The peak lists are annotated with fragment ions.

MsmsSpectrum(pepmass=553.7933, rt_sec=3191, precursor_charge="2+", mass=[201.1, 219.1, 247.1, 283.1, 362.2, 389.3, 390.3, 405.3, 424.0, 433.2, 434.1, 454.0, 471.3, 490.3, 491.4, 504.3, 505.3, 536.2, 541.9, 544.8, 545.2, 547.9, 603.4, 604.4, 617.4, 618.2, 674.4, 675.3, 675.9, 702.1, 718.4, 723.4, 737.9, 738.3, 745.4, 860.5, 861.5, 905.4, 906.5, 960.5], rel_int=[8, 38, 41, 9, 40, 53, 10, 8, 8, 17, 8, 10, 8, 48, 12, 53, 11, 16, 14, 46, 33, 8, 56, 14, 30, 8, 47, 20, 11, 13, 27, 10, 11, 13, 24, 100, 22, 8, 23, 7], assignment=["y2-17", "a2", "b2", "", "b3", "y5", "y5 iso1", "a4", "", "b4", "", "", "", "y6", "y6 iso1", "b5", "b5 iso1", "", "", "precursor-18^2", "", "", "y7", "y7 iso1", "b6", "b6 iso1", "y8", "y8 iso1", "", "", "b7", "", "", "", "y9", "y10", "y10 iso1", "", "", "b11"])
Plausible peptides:
* VFDAALTGGGAK [almost certain]
Formula: C49H79N13O16
Monoisotopic mass: 1105.5768 Da
Precursor mass error: -4.3 ppm
Bond coverage: 7 of 11
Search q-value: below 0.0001
Stretches of unproven order: V1-F2, G8-A11

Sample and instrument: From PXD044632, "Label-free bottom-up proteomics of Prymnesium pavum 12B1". Taxonomy: Prymnesium parvum. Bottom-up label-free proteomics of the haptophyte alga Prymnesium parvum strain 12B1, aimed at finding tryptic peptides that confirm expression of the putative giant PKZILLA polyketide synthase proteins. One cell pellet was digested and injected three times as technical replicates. Experimental condition: strain: 12B1; material: lyophilized cell pellet; extract: tryptic peptides (urea/SDS lysate). The digesting enzyme was trypsin. MS instrument: Orbitrap Fusion | fragmentation: CID. Fragment tolerance: 0.5 m/z.